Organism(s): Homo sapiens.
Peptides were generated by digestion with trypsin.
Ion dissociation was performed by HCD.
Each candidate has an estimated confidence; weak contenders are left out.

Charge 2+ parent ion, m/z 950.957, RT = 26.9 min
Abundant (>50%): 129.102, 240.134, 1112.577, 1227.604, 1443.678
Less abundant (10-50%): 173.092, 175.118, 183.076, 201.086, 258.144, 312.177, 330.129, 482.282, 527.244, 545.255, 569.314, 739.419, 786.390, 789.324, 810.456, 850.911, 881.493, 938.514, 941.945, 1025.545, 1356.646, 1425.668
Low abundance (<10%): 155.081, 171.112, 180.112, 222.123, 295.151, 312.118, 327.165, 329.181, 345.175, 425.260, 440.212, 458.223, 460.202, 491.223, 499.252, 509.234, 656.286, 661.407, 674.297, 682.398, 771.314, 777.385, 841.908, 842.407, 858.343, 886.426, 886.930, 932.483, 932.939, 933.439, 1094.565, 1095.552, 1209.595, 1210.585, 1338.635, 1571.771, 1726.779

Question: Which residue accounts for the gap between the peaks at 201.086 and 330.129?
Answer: Gap of 129.043 observed, consistent with residue mass 129.043 for glutamate (E).

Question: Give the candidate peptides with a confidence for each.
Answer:
  EAEKSEDSSGAAGLSGLHR	99%

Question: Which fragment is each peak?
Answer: 171.112 -> internal GL | 173.092 -> a2 | 175.118 -> y1 | 183.076 -> b2-H2O | 201.086 -> b2 | 240.134 -> internal EK-H2O | 258.144 -> internal EK | 295.151 -> y2-NH3 | 312.118 -> b3-H2O | 312.177 -> y2 | 327.165 -> internal EKS-H2O | 329.181 -> internal AEK | 330.129 -> b3 | 345.175 -> internal EKS | 425.260 -> y3 | 440.212 -> b4-H2O | 458.223 -> b4 | 460.202 -> internal KSED | 482.282 -> y4 | 527.244 -> b5-H2O | 545.255 -> b5 | 569.314 -> y5 | 656.286 -> b6-H2O | 674.297 -> b6 | 682.398 -> y6 | 739.419 -> y7 | 771.314 -> b7-H2O | 777.385 -> y16-H2O^2 | 786.390 -> y16^2 | 789.324 -> b7 | 810.456 -> y8 | 841.908 -> y17-H2O^2 | 842.407 -> y17-H2O^2 13C | 850.911 -> y17^2 | 858.343 -> b8-H2O | 881.493 -> y9 | 886.426 -> y18^2 | 886.930 -> y18^2 13C | 938.514 -> y10 | 941.945 -> parent-H2O^2 | 1025.545 -> y11 | 1094.565 -> y12-H2O | 1095.552 -> y12-NH3 | 1112.577 -> y12 | 1209.595 -> y13-H2O | 1210.585 -> y13-NH3 | 1227.604 -> y13 | 1338.635 -> y14-H2O | 1356.646 -> y14 | 1425.668 -> y15-H2O | 1443.678 -> y15 | 1571.771 -> y16 | 1726.779 -> b18

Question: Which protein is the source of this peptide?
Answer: Protein polybromo-1 (PBRM1, Q86U86), residues 927 to 945.